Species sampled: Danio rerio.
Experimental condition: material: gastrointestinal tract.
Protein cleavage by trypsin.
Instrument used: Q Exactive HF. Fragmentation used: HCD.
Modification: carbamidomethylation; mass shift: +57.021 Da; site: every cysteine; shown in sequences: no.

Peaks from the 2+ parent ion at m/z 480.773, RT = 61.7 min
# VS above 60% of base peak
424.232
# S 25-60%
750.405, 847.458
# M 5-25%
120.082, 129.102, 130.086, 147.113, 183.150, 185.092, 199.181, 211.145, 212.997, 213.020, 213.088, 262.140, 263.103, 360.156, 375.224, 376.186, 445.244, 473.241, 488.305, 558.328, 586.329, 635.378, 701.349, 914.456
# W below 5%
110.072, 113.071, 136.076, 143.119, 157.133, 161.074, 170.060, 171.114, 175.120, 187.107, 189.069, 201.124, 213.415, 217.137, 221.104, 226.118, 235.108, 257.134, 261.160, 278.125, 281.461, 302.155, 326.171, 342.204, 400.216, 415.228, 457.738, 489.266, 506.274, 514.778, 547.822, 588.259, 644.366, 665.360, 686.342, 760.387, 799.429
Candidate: LPDFLIDK (very strong, 99%)
Calculated mass: 959.5328 Da
Matched intensity: 80%
Bond coverage: 7 of 7
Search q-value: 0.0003
Peak assignments: 147.11 (y1); 262.14 (y2); 375.22 (y3); 488.31 (y4); 635.38 (y5); 750.41 (y6); 847.46 (y7); 424.23 (y7^2); 211.15 (b2); 326.17 (b3); 473.24 (b4); 586.33 (b5); 129.10 (y1-H2O); 130.09 (y1-NH3); 415.23 (y7-H2O^2); 183.15 (a2); 445.24 (a4); 558.33 (a5); 185.09 (internal PD-CO); 213.09 (internal PD); 235.11 (internal DF-CO); 261.16 (internal FL); 263.10 (internal DF); 342.20 (internal LID); 360.16 (internal PDF); 376.19 (internal DFL); 701.35 (internal PDFLID); 120.08 (imm F)